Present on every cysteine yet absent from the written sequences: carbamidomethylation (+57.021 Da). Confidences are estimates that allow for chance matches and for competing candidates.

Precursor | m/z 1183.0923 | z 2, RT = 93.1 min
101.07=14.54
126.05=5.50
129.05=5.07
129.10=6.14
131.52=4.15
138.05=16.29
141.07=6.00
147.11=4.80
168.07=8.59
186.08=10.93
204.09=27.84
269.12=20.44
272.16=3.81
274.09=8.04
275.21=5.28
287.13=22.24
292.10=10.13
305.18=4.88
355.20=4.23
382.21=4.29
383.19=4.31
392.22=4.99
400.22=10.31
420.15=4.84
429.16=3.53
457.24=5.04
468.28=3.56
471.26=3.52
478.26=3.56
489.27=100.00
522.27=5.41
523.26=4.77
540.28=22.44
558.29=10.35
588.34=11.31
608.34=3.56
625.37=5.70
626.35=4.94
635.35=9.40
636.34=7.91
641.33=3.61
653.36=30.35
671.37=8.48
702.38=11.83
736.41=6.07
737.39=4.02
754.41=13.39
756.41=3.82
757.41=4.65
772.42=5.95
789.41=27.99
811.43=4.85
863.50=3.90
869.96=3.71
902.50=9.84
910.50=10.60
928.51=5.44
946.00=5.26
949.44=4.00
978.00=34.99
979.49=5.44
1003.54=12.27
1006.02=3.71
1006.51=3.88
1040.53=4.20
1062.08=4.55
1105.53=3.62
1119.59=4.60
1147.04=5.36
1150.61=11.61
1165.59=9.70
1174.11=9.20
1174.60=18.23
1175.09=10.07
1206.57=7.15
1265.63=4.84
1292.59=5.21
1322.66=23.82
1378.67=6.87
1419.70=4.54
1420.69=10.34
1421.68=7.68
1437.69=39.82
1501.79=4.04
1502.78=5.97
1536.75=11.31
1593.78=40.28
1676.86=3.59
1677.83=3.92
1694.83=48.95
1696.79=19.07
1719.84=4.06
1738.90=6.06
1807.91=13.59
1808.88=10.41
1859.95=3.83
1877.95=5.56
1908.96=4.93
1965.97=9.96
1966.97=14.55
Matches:
1) GTQLGTITGVDGDFTLSNVPSSAK [99%]
PTMs: none; Calculated mass: 2364.1809 Da; Precursor mass error: -4.6 ppm; Backbone bonds with an ion: 20 of 23; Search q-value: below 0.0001
Peak annotations:
ion	m/z
y(1)	147.11
y(3)	305.18
y(4)	392.22
y(5)	489.27
y(6)	588.34
y(7)	702.38
y(8)	789.41
y(9)	902.50
y(10)	1003.54
y(11)	1150.61
y(12)	1265.63
y(13)	1322.66
y(14)	1437.69
y(15)	1536.75
y(16)	1593.78
y(17)	1694.83
y(18)	1807.91
y(19)	1908.96
y(20)	1965.97
b(3)	287.13
b(4)	400.22
b(5)	457.24
b(6)	558.29
b(7)	671.37
b(8)	772.42
b(10)	928.51
y(1)-H2O	129.10
y(5)-H2O	471.26
b(2)-H2O	141.07
b(3)-H2O	269.12
b(4)-H2O	382.21
b(4)-NH3	383.19
b(6)-H2O	540.28
b(7)-H2O	653.36
b(8)-H2O	754.41
b(9)-H2O	811.43
b(10)-H2O	910.50
int. LGT	272.16
immonium Q	101.07
y(20) isotope	1966.97

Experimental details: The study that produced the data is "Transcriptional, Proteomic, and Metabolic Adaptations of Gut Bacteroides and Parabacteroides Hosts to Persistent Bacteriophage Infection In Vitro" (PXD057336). Protein cleavage by trypsin. The measurements used Orbitrap Exploris 480 as the mass spectrometer and HCD for fragmentation.